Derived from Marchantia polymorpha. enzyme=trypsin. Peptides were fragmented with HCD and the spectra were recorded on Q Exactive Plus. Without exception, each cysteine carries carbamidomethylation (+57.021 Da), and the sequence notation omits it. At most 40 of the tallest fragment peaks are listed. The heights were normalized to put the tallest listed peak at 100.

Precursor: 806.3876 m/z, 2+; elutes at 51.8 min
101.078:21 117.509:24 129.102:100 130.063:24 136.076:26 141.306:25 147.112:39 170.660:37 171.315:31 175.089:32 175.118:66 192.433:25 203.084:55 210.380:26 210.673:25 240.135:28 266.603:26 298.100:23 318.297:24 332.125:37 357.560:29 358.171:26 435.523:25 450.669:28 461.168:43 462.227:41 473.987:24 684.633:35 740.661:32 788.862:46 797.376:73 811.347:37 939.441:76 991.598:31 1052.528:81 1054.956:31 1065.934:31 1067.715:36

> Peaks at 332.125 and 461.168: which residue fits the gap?
Delta = 129.043; match: glutamate (E) (residue mass 129.043).

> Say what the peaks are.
{"147.112": "y1 +K", "462.227": "y4 +NSN", "811.347": "y7 +DYA", "939.441": "y8 +K", "1052.528": "y9 +I", "203.084": "b2 +MA", "332.125": "b3 +E", "461.168": "b4 +E", "129.102": "y1-H2O", "175.089": "a2", "797.376": "precursor-H2O++", "136.076": "imm. Y"}

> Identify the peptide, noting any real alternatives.
MAEEVIKDYANSNK, probability 0.99

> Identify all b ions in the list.
b2, b3 and b4.